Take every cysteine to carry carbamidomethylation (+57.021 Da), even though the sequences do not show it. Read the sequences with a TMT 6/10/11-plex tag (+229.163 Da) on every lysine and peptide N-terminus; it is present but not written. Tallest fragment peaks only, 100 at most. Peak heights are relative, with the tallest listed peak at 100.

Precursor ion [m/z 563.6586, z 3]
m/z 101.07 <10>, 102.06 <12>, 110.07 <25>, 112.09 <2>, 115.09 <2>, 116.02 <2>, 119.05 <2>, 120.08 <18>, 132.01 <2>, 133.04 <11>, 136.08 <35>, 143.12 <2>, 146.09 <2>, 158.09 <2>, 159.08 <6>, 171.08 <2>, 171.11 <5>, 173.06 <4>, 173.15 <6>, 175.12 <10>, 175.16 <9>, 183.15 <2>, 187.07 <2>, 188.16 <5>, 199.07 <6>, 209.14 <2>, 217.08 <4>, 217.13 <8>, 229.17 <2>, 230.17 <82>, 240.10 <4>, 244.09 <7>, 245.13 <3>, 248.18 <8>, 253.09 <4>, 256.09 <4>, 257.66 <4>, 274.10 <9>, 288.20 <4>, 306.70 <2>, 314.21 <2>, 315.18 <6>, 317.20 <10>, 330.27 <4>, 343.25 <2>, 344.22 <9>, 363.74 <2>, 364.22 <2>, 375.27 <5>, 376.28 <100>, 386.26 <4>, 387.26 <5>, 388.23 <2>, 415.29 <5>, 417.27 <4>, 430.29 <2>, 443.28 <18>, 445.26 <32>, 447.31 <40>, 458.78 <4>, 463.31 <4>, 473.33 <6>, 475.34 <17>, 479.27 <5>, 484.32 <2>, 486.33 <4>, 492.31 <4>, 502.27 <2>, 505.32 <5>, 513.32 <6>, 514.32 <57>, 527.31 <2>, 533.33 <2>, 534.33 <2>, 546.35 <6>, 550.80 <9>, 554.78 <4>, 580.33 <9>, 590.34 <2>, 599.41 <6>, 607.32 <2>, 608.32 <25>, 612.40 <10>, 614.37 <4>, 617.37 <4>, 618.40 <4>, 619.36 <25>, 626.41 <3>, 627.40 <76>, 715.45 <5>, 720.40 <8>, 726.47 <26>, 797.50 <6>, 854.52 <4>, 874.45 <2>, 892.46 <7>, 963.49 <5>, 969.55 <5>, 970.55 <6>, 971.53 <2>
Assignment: NVALVAGDTGDAK
Match confidence: 99%
Intensity explained: 55% | Backbone bonds with an ion: 11 of 12 | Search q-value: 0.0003 | Source protein: Extracellular matrix protein 1 (ECM1, A0ABI7ZTE5) | Residues: 494-506 | Taxon: Felis catus | Stretches of unproven order: G10-D11
Assignments:
143.12,int VA-CO
159.08,int TG
171.11,int VA
173.06,int GD
187.07,int DA
199.07,int DT-H2O
217.08,int DT
230.17,cleaved tag
244.09,int AGD
256.09,int GDT-H2O
274.10,int GDT
344.22,b1
376.28,y1
415.29,a2
430.29,y2-NH3
443.28,b2
447.31,y2
486.33,a3
514.32,b3
599.41,a4
619.36,y4
627.40,b4
720.40,y5
726.47,b5
797.50,b6
854.52,b7
874.45,y7-H2O
892.46,y7
963.49,y8
969.55,b8

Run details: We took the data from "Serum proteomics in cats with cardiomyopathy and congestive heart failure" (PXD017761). organism=Felis catus. The sample: material: serum. The proteins had been digested by trypsin. Which instrument? Q Exactive.